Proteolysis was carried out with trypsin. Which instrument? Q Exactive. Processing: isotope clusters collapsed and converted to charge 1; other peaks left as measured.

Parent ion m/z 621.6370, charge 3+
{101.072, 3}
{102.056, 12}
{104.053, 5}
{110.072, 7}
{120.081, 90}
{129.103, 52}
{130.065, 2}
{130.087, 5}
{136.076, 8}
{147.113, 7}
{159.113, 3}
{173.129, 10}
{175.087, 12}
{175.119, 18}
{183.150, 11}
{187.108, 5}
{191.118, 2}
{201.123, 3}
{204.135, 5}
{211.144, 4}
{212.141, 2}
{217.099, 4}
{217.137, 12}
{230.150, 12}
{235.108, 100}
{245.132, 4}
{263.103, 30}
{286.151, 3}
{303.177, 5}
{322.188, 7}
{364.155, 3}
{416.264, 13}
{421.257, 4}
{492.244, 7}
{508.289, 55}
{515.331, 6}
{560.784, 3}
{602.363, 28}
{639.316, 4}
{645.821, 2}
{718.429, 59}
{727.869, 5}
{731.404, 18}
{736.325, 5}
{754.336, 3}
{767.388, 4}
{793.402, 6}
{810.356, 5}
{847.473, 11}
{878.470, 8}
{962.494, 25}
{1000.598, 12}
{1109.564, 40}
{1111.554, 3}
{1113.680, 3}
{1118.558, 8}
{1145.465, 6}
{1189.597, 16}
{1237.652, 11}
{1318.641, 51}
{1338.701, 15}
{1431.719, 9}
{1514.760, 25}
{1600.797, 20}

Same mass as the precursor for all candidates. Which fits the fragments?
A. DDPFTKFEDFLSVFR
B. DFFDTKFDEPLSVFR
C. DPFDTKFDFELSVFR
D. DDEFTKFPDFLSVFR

DFFDTKFDEPLSVFR, candidate B.

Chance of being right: 0.99
Annotation:
235.108: a2
120.081: Imm-F
718.429: y6
508.289: y4
1109.564: y9
263.103: b2
962.494: y8
1600.797: y13
175.119: y1
1338.701: y11
102.056: Imm-E
230.150: internal-TK
1237.652: y10
847.473: y7
183.150: internal-PL-CO
173.129: internal-LS-CO
322.188: y2
492.244: internal-FDTK
1145.465: b9
187.108: internal-SV
736.325: b6-H2O
421.257: y3
211.144: internal-PL
159.113: internal-SV-CO
754.336: b6
201.123: internal-LS
212.141: internal-TK-H2O